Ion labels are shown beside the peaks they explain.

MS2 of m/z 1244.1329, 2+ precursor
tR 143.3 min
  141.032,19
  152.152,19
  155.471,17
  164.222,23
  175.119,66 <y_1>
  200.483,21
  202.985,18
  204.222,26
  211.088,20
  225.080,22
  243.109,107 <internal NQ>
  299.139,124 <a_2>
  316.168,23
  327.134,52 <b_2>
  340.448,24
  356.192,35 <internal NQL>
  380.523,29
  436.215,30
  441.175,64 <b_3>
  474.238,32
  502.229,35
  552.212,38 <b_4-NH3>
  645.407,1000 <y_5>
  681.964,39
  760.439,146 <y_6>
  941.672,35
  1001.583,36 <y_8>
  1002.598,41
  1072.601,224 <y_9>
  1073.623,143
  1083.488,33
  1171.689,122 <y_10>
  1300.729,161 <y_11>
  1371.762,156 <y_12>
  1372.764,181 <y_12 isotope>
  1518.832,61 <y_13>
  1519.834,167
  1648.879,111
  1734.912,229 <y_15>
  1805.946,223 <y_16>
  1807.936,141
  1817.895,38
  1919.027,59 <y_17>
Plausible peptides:
1) YYNQLASEFAEVAQIDPFLLR - secure, 99%
Modifications: none; Bonds covered: 14 of 20; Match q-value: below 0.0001; Measured neutral mass: 2486.251 Da; Order taken from the database: S7-E8, Q14-I15, P17-L20

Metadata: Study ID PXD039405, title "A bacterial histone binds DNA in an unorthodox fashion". The sample: organism: Bdellovibrio bacteriovorus; material: cells; extract: whole cell extract; method: Q Exactive, HCD, 120 min gradient. The enzyme used for digestion was trypsin. Dissociation method: HCD.